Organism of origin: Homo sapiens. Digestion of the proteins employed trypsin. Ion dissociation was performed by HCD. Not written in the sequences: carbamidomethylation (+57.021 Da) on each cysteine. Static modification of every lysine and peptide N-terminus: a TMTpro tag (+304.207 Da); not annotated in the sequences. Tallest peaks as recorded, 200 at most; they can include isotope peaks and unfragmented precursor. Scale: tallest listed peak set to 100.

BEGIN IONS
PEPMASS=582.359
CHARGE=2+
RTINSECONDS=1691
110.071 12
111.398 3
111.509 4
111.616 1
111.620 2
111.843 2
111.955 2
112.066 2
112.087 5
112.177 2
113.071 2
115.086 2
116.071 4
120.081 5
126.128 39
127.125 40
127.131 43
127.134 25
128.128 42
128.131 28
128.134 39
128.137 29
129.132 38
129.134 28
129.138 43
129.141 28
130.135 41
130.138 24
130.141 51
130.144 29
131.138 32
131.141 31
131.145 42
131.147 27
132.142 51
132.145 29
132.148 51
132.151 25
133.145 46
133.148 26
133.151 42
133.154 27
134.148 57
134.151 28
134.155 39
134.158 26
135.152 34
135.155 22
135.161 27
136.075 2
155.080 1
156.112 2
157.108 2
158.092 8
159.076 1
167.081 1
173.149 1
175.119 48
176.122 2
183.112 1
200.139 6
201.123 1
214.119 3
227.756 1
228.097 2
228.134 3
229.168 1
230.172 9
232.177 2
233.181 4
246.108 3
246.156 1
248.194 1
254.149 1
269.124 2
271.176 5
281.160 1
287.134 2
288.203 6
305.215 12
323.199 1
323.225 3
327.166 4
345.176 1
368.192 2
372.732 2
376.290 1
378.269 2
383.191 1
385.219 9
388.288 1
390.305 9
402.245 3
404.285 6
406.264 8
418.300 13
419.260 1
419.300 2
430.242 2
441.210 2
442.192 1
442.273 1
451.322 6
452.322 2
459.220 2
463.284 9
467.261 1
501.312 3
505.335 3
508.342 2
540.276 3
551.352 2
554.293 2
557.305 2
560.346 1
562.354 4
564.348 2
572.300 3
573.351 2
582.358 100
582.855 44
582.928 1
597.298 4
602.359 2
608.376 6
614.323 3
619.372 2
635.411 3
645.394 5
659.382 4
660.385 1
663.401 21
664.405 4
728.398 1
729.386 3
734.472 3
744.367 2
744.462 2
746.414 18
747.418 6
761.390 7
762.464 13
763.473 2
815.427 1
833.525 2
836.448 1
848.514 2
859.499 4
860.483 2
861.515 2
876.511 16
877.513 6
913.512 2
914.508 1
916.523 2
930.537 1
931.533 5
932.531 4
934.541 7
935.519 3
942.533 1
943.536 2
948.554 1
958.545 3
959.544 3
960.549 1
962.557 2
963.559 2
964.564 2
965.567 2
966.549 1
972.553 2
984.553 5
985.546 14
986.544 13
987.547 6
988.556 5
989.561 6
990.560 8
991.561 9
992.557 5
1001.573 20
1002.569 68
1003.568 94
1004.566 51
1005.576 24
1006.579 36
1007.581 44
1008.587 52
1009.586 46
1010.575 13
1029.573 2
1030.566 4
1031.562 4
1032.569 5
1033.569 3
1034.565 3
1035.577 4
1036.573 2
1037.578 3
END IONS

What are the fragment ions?
y1 +R 175.119 | y2 +I 288.203 | y3 +N 402.245 | y4 +V 501.312 | y5 +T 602.359 | y6 +G 659.382 | y7 +S 746.414 | b1 +I 418.300 | b2 +S 505.335 | b3 +G 562.354 | b4 +T 663.401 | b5 +V 762.464 | b6 +N 876.511 | y1-H2O 157.108 | y1-NH3 158.092 | y2-NH3 271.176 | y3-NH3 385.219 | y7-H2O 728.398 | y7-NH3 729.386 | b4-H2O 645.394 | b5-H2O 744.462 | b6-NH3 859.499 | b7-NH3 972.553 | a1 390.305 | a5 734.472 | a6 848.514 | precursor-H2O^2+ 573.351 | precursor^2+ 582.358 | internal SGT-H2O 228.097 | internal SGT 246.108 | internal SGTV 345.176 | immonium R-NH3 112.087 | intact tag 305.215 | reporter 126.128 | reporter 127.125 | reporter 127.131 | reporter 127.134 | reporter 128.128 | reporter 128.131 | reporter 128.134 | reporter 128.137 | reporter 129.132 | reporter 129.134 | reporter 129.138 | reporter 129.141 | reporter 130.135 | reporter 130.138 | reporter 130.141 | reporter 130.144 | reporter 131.138 | reporter 131.141 | reporter 131.145 | reporter 131.147 | reporter 132.142 | reporter 132.145 | reporter 132.148 | reporter 132.151 | reporter 133.145 | reporter 133.148 | reporter 133.151 | reporter 133.154 | reporter 134.148 | reporter 134.151 | reporter 134.155 | reporter 134.158 | reporter 135.152 | reporter 135.155 | reporter 135.161 | y1 M+1 176.122 | b1 M+1 419.300 | precursor^2+ M+1 582.855 | y6 M+1 660.385 | b4 M+1 664.405 | y7 M+1 747.418 | b5 M+1 763.473 | b6 M+1 877.513

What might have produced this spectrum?
ISGTVNIR
Probability: 99%
Likely interfering peptide: VFGPGVER/2 at m/z 582.84, with b2 551.352 | y5 557.305 | b3 608.376 | y6 614.323 | y7 761.390 | b6 861.515 | b7 990.560